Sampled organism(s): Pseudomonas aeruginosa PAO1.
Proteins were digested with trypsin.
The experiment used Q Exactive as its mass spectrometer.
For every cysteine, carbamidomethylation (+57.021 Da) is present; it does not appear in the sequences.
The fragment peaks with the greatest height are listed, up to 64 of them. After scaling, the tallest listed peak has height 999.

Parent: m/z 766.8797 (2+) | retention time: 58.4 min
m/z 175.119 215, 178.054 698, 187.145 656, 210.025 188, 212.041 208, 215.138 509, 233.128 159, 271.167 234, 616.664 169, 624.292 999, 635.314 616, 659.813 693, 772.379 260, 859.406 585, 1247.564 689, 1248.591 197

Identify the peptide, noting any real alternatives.
#1 TIAPYQSHPAYER [0.99]

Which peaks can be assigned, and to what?
175.12 (y1); 187.15 (a2); 215.14 (b2); 624.29 (y10++); 635.31 (y5); 659.81 (y11++); 772.38 (y6); 859.41 (y7); 1247.56 (y10)

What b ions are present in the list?
b2.

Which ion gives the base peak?
The m/z 624.292 peak is y10++, meaning the last 10 residues (PYQSHPAYER), charge 2+.

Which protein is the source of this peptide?
Alpha-1,6-rhamnosyltransferase MigA (migA, Q9I5M1), residues 237 to 249.